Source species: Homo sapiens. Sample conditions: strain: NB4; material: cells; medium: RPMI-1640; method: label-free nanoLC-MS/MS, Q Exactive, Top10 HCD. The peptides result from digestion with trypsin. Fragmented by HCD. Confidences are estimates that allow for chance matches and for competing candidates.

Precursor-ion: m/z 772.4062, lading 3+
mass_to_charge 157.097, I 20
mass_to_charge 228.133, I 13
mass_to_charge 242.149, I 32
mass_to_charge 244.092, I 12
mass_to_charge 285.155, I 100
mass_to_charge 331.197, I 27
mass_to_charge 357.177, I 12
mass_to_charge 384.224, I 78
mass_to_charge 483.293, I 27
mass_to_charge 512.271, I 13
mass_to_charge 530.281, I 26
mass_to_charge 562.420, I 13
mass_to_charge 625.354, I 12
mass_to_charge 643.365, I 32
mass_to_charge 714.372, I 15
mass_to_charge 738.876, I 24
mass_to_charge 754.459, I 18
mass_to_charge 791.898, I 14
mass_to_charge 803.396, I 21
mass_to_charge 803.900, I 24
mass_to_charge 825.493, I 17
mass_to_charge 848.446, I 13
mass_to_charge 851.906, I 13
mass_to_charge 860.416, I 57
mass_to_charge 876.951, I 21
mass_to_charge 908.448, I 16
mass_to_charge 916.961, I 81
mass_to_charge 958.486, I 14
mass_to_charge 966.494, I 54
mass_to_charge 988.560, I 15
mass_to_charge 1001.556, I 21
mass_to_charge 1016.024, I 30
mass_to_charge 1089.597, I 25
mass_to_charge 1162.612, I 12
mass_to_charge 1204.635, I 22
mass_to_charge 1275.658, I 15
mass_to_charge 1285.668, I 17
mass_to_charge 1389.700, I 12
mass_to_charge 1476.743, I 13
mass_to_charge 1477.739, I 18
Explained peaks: 157.097 [b1], 228.133 [internal QV], 244.092 [internal NE], 285.155 [b2], 331.197 [y3], 357.177 [internal LNE], 384.224 [b3], 483.293 [b4], 738.876 [y14++], 754.459 [y7], 803.396 [y15++], 803.900 [y15++ 13C], 825.493 [y8], 851.906 [y16-NH3++], 860.416 [y16++], 908.448 [y17-NH3++], 916.961 [y17++], 966.494 [y18++], 988.560 [y9], 1016.024 [y19++], 1089.597 [y10], 1204.635 [y11], 1275.658 [y12], 1389.700 [y13], 1476.743 [y14], 1477.739 [y14 13C]
Peptide matches:
1) (+43.01)-LQVVLNESNADTYAGRPLPSK, very strong
Modified residues: carbamylation on the N-terminus
Elemental formula: C100H163N29O34
Calculated mass: 2314.1917 Da
Explained intensity: 75%
Organism: Homo sapiens